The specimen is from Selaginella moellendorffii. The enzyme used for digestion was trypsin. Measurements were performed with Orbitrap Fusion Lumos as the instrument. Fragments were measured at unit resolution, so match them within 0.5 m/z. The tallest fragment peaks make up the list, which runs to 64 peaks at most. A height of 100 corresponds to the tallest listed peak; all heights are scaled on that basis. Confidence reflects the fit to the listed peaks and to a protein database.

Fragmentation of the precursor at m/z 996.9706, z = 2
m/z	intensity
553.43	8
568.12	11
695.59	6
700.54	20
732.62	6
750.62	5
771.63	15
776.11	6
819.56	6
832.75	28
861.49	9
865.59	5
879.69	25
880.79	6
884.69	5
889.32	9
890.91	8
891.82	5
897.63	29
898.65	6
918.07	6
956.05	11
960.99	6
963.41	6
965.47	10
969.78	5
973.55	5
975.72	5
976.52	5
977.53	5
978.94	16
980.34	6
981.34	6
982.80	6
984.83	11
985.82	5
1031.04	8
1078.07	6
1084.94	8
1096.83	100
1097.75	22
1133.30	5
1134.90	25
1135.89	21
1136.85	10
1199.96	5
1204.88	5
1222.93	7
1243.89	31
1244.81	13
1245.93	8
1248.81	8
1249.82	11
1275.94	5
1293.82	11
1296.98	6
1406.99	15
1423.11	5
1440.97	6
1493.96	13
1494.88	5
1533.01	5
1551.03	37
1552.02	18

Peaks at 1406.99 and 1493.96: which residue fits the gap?
The peaks are 86.97 apart, matching serine (S) with residue mass 87.03.

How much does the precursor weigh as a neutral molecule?
The neutral mass is 1991.927 Da, from (m/z − 1.00728) × 2.

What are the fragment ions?
y10: 1096.83
y14: 1551.03
y11: 1243.89
b8: 897.63
y15(2+): 832.75
b8-18: 879.69
y10 iso1: 1097.75
y6: 700.54
y14 iso1: 1552.02
y12: 1406.99
y7: 771.63
y13: 1493.96
y11 iso1: 1244.81
b12: 1293.82
y16(2+): 889.32
y5: 553.43
b11: 1222.93
y14(2+): 776.11
b8 iso1: 898.65
b8-18 iso1: 880.79
y9-17: 982.80
b13: 1440.97
b7-18: 732.62
b11-18: 1204.88
y8: 884.69
b12-18: 1275.94
y14-18: 1533.01
b7: 750.62
y13 iso1: 1494.88

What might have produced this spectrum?
DTLIGSYM[Oxidation]PDLAFTGGYR (firm, 99%)

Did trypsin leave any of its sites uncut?
None present.

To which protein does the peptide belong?
Divinyl ether synthase CYP74M1 (CYP74M1, D8S724), residues 91 to 108; number of other genes with the same peptide: 1.

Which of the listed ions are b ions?
b7, b8, b11, b12 and b13.